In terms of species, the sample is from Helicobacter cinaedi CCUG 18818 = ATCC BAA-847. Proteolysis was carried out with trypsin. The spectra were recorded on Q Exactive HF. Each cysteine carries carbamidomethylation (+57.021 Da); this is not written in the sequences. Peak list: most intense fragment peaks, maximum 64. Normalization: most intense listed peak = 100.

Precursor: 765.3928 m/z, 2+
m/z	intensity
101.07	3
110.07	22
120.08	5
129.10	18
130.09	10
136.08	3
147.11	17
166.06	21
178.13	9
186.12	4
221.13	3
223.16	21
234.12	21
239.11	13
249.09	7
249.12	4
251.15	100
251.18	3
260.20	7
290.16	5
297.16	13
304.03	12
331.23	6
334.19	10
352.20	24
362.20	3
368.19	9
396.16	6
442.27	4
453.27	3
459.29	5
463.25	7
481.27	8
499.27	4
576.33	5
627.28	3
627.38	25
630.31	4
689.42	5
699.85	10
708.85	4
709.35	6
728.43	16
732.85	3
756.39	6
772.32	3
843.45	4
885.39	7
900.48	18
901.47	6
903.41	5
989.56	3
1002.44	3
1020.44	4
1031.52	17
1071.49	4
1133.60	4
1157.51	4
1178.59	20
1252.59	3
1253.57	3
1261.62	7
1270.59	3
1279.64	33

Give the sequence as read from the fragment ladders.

Precursor (2+) at m/z 765.3928: neutral mass 1528.771 Da.

Here is the y series, read from the C-terminus and starting from water plus a proton (19.018):
y1 147.11: +128.09 = K
y2 260.20: +113.09 = L/I
y3 331.23: +71.03 = A
y4 459.29: +128.06 = Q
y6 627.38: +168.09 = maybe A + P; order not shown
y7 728.43: +101.05 = T
y8 843.45: +115.02 = D
y9 900.48: +57.03 = G
y10 1031.52: +131.04 = M
y11 1178.59: +147.07 = F
y12 1279.64: +101.05 = T
What is left from the last y ion to MH+: 250.14 = maybe H + L/I; order not shown

b series (read from the N-terminus; start 1.007, a proton):
b2 251.15: +250.14 = maybe H + L/I; order not shown
b3 352.20: +101.05 = T
b4 499.27: +147.07 = F
b5 630.31: +131.04 = M
b? 903.41: +273.10 = maybe C(+57.02) + L/I, or S + W; order not shown
b? 1071.49: +168.08 = maybe A + P; order not shown
b? 1270.59: +199.10 = maybe A + Q; order not shown
Subtract the last b ion from the whole peptide (MH+, less water): 241.18 = maybe K + L/I; order not shown

What the steps support is {250.14}TFMGDT{168.08}QALK; they leave the rest open. Read L as L or I.

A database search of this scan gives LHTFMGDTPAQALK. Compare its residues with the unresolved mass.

LH weighs 250.143, for the gap of 250.14.
PA weighs 168.090, for the gap of 168.08.
Total: 1528.771 Da calculated, 1528.771 Da from the precursor.

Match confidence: firm, 99%
Annotated peaks: 251.15 = b2+ | 1279.64 = y12+ | 627.38 = y6+ | 352.20 = b3+ | 110.07 = imm H | 223.16 = a2+ | 1178.59 = y11+ | 900.48 = y9+ | 129.10 = y1-H2O+ | 147.11 = y1+ | 1031.52 = y10+ | 728.43 = y7+ | 297.16 = int PAQ | 239.11 = int HT | 130.09 = y1-NH3+ | 334.19 = b3-H2O+ | 699.85 = y13-H2O++ | 368.19 = int PAQA | 1261.62 = y12-H2O+ | 885.39 = b8-H2O+ | 260.20 = y2+ | 331.23 = y3+ | 709.35 = y13++ iso1 | 756.39 = prec-H2O++ | 120.08 = imm F | 459.29 = y4+ | 903.41 = b8+ | 249.12 = int TF | 843.45 = y8+ | 630.31 = b5+ | 442.27 = y4-NH3+ | 708.85 = y13++ | 499.27 = b4+ | 1071.49 = b10+ | 1252.59 = b12-H2O+ | 627.28 = b12-NH3++ | 221.13 = int TF-CO | 101.07 = imm Q | 1270.59 = b12+ | 1253.57 = b12-NH3+